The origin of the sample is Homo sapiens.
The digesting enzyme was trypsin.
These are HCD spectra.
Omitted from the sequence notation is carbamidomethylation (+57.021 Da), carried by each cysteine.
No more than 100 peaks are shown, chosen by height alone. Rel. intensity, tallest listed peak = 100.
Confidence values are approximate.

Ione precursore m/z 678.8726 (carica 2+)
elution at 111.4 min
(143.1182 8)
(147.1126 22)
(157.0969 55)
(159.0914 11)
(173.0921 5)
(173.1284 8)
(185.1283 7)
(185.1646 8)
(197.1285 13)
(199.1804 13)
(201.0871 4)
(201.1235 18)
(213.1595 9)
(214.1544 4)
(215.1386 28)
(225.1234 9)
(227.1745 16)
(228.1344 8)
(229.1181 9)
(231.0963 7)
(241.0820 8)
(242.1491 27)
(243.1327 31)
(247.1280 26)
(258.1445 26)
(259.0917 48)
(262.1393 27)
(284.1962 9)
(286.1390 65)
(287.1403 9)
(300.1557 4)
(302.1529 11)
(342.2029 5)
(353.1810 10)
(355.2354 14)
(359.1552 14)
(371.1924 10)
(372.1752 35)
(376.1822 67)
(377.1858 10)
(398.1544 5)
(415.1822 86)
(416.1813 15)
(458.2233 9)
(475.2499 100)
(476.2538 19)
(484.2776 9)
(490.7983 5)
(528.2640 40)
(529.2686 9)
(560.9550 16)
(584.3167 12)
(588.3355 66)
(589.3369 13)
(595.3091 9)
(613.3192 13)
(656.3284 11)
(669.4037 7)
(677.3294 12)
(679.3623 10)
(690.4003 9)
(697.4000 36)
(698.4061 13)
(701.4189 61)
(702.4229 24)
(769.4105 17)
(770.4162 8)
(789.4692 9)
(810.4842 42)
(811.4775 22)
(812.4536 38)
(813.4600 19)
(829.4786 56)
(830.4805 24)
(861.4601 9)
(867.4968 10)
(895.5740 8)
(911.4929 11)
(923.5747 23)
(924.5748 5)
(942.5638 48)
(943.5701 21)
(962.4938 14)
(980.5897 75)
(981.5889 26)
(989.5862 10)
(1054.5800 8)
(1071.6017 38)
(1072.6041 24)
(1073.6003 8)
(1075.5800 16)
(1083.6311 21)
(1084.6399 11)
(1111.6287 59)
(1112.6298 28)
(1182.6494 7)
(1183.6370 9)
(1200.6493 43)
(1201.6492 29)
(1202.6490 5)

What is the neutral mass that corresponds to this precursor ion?
By the relation M = (m/z − 1.00728) × 2, M is 1355.731 Da.

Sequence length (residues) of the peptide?
A total of 11 residues.

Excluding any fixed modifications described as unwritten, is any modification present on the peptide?
Yes. On the peptide: carbamylation on the N-terminus.

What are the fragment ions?
147.1126 [y1], 262.1393 [y2], 376.1822 [y3], 475.2499 [y4], 588.3355 [y5], 701.4189 [y6], 829.4786 [y7], 942.5638 [y8], 1071.6017 [y9], 1200.6493 [y10], 157.0969 [b1], 286.1390 [b2], 415.1822 [b3], 528.2640 [b4], 656.3284 [b5], 769.4105 [b6], 359.1552 [y3-NH3], 458.2233 [y4-NH3], 812.4536 [y7-NH3], 1054.5800 [y9-NH3], 258.1445 [a2], 185.1646 [internal IV-CO], 199.1804 [internal LI-CO], 213.1595 [internal IV], 214.1544 [internal LQ-CO], 215.1386 [internal EL-CO], 225.1234 [internal EL-H2O], 227.1745 [internal LI], 231.0963 [internal EE-CO], 241.0820 [internal EE-H2O], 242.1491 [internal LQ], 243.1327 [internal EL], 259.0917 [internal EE], 353.1810 [internal ELQ-H2O], 355.2354 [internal LQL], 371.1924 [internal ELQ], 372.1752 [internal EEL], 484.2776 [internal ELQL], 287.1403 [b2 13C], 377.1858 [y3 13C], 416.1813 [b3 13C], 476.2538 [y4 13C], 529.2686 [b4 13C], 589.3369 [y5 13C], 702.4229 [y6 13C], 770.4162 [b6 13C], 813.4600 [y7-NH3 13C], 830.4805 [y7 13C], 943.5701 [y8 13C], 1072.6041 [y9 13C], 1073.6003 [y9 13C2], 1201.6492 [y10 13C], 1202.6490 [y10 13C2]

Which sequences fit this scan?
(+43.01)-IEELQLIVNDK (prob. 99%)

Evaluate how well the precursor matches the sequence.
With a calculated m/z of 678.8721, the error comes to +0.7 ppm.

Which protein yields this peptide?
26S proteasome regulatory subunit 8 (PSMC5, P62195), residues 28 to 38.